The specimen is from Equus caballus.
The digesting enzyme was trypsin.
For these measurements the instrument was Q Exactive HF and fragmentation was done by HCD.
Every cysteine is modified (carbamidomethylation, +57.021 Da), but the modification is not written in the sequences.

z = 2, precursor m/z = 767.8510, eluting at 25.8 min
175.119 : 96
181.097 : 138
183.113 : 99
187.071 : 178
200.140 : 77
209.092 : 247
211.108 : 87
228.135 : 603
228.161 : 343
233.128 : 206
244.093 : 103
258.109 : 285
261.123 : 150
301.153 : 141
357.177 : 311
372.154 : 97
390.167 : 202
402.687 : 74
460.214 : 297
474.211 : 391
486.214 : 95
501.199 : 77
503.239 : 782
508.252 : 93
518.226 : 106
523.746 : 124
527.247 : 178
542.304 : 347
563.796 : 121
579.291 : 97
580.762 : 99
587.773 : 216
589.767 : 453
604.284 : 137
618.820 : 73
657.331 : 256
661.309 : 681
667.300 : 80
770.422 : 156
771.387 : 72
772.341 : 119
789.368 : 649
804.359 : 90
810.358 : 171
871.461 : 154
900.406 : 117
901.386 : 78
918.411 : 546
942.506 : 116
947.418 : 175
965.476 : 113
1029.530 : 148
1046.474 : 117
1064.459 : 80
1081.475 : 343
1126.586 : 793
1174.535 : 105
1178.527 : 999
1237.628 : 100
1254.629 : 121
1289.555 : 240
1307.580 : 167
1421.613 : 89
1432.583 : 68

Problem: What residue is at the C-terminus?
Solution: Residue: arginine (R).

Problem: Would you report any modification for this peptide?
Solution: Yes, report formylation on T3.

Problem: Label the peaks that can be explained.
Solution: 175.119: y(1); 200.140: a(2); 211.108: b(2)-NH3; 228.135: b(2); 233.128: internal PY-CO; 244.093: internal NT[+27.9949]; 258.109: internal EQ; 261.123: internal PY; 357.177: b(3); 372.154: internal T[+27.9949]PY-H2O; 390.167: internal T[+27.9949]PY; 486.214: y(4)-NH3; 503.239: y(4); 518.226: internal PYEQ; 580.762: y(10)-H2O²⁺; 589.767: y(10)²⁺; 604.284: y(5); 661.309: y(6); 772.341: y(7)-NH3; 789.368: y(7); 900.406: y(8)-H2O; 901.386: y(8)-NH3; 918.411: y(8); 1081.475: y(9); 1178.527: y(10); 1289.555: b(11); 1307.580: y(11); 1421.613: y(12)

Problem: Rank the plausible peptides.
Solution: INT[+27.9949]PYEQGTPCAR
Confidence: 90%

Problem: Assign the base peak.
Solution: m/z 1178.527 is labelled y(10), which refers to the last 10 residues (PYEQGTPCAR), charge 1+.